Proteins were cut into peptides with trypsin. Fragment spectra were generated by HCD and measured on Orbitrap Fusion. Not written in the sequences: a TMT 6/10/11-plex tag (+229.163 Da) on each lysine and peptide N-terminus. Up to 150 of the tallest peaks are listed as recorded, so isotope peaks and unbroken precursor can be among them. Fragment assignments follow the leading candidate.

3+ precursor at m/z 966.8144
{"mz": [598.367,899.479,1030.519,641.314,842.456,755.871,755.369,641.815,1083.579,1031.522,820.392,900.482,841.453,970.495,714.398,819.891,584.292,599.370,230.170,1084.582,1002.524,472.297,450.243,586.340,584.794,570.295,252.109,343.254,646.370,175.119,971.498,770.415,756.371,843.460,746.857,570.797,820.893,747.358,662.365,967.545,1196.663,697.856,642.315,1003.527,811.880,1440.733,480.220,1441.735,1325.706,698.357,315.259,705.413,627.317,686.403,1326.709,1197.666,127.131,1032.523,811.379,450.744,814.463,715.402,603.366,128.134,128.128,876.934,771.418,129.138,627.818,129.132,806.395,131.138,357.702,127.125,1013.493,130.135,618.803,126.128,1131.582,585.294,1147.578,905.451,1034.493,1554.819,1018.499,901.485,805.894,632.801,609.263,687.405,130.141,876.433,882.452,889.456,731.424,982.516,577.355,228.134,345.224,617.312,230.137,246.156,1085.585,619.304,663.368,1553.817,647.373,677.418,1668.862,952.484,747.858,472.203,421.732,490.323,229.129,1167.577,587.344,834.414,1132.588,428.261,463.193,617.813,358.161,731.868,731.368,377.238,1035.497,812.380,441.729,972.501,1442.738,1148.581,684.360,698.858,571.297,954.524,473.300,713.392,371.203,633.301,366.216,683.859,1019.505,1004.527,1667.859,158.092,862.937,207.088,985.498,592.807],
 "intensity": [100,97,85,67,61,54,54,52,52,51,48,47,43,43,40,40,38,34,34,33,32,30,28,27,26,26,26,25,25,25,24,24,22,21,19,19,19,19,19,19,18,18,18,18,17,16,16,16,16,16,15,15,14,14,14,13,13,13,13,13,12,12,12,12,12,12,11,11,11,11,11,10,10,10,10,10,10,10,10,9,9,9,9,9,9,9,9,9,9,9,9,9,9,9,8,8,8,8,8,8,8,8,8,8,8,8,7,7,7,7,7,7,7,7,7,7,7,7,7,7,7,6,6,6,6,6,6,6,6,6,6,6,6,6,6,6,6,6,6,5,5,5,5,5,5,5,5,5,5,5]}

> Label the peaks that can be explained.
126.128 is tag reporter, 127.125 is tag reporter, 127.131 is tag reporter, 128.128 is tag reporter, 128.134 is tag reporter, 129.132 is tag reporter, 129.138 is tag reporter, 130.135 is tag reporter, 130.141 is tag reporter, 131.138 is tag reporter, 158.092 is y1-NH3, 175.119 is y1, 228.134 is NL internal, 229.129 is y2-NH3, 230.170 is cleaved tag, 246.156 is y2, 252.109 is HN internal, 315.259 is a1, 343.254 is b1, 345.224 is y3, 358.161 is LDE internal, 428.261 is y4-CH4SO, 472.203 is NLDE internal, 472.297 is b2, 473.300 is b2 isotope, 480.220 is HNLD internal, 584.292 is b8++, 584.794 is b8++ isotope, 585.294 is b8++ 2nd isotope, 586.340 is b3, 587.344 is b3 isotope, 598.367 is y6-CH4SO, 599.370 is y6-CH4SO isotope, 632.801 is b9-NH3++, 633.301 is b9-NH3++ isotope, 641.314 is b9++, 641.815 is b9++ isotope, 642.315 is b9++ 2nd isotope, 662.365 is y6, 663.368 is y6 isotope, 686.403 is a4, 687.405 is a4 isotope, 697.856 is b10++, 698.357 is b10++ isotope, 698.858 is b10++ 2nd isotope, 713.392 is y7-CH4SO, 714.398 is b4, 715.402 is b4 isotope, 746.857 is b11-NH3++, 747.358 is b11-NH3++ isotope, 747.858 is b11-NH3++ 2nd isotope, 755.369 is b11++, 755.871 is b11++ isotope, 756.371 is b11++ 2nd isotope, 770.415 is y8-CH4SO, 771.418 is y8-CH4SO isotope, 811.379 is b12-NH3++, 811.880 is b12-NH3++ isotope, 812.380 is b12-NH3++ 2nd isotope, 814.463 is a5, 819.891 is b12++, 820.392 is b12++ isotope, 820.893 is b12++ 2nd isotope, 834.414 is y8, 841.453 is y9-CH4SO, 842.456 is b5, 843.460 is b5 isotope, 876.433 is b13++, 876.934 is b13++ isotope, 882.452 is b6-NH3, 899.479 is b6, 900.482 is b6 isotope, 901.485 is b6 2nd isotope, 905.451 is y9, 970.495 is y10-CH4SO, 971.498 is y10-CH4SO isotope, 972.501 is y10-CH4SO 2nd isotope, 1002.524 is a7, 1003.527 is a7 isotope, 1004.527 is a7 2nd isotope, 1013.493 is b7-NH3, 1030.519 is b7, 1031.522 is b7 isotope, 1032.523 is b7 2nd isotope, 1034.493 is y10, 1035.497 is y10 isotope, 1083.579 is y11-CH4SO, 1084.582 is y11-CH4SO isotope, 1085.585 is y11-CH4SO 2nd isotope, 1147.578 is y11, 1148.581 is y11 isotope, 1167.577 is b8, 1196.663 is y12-CH4SO, 1197.666 is y12-CH4SO isotope, 1325.706 is y13-CH4SO, 1326.709 is y13-CH4SO isotope, 1440.733 is y14-CH4SO, 1441.735 is y14-CH4SO isotope, 1442.738 is y14-CH4SO 2nd isotope, 1553.817 is y15-CH4SO, 1554.819 is y15-CH4SO isotope, 1667.859 is y16-CH4SO, 1668.862 is y16-CH4SO isotope

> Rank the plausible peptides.
  IENQQGMHNLDEIIEAGDGIM(+15.99)VAR (prob. 0.99)